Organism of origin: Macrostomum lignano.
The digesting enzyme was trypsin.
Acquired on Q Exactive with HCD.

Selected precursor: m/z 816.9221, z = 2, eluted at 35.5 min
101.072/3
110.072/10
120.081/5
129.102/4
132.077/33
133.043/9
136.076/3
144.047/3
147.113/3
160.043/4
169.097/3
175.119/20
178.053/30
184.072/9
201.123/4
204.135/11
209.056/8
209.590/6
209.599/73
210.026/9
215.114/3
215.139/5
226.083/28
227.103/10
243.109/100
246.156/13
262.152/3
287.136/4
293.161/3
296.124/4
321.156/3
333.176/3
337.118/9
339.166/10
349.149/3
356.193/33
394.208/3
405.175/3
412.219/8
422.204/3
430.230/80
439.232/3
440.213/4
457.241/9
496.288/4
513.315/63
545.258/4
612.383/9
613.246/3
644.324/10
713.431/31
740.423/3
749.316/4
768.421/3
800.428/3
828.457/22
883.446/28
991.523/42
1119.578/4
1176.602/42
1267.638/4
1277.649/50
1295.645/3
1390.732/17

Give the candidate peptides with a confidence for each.
NQLTGQYDTVPAVAR
Confidence in the match: 99%

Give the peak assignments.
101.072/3 imm Q
110.072/10 unassigned
120.081/5 unassigned
129.102/4 unassigned
132.077/33 unassigned
133.043/9 unassigned
136.076/3 imm Y
144.047/3 unassigned
147.113/3 unassigned
160.043/4 unassigned
169.097/3 internal PA
175.119/20 y1
178.053/30 unassigned
184.072/9 unassigned
201.123/4 internal TV
204.135/11 unassigned
209.056/8 unassigned
209.590/6 unassigned
209.599/73 unassigned
210.026/9 unassigned
215.114/3 a2
215.139/5 internal LT
226.083/28 b2-17
227.103/10 unassigned
243.109/100 b2
246.156/13 y2
262.152/3 unassigned
287.136/4 internal TGQ
293.161/3 unassigned
296.124/4 unassigned
321.156/3 unassigned
333.176/3 unassigned
337.118/9 unassigned
339.166/10 b3-17
349.149/3 internal GQY
356.193/33 b3
394.208/3 unassigned
405.175/3 unassigned
412.219/8 unassigned
422.204/3 unassigned
430.230/80 unassigned
439.232/3 b4-18
440.213/4 b4-17
457.241/9 b4
496.288/4 y5-17
513.315/63 y5
545.258/4 unassigned
612.383/9 y6
613.246/3 unassigned
644.324/10 unassigned
713.431/31 y7
740.423/3 unassigned
749.316/4 unassigned
768.421/3 unassigned
800.428/3 unassigned
828.457/22 y8
883.446/28 unassigned
991.523/42 y9
1119.578/4 y10
1176.602/42 y11
1267.638/4 unassigned
1277.649/50 y12
1295.645/3 unassigned
1390.732/17 y13

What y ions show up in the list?
y1, y2, y5, y6, y7, y8, y9, y10, y11, y12 and y13.

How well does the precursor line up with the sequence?
Computed m/z 816.9206, giving +1.8 ppm error.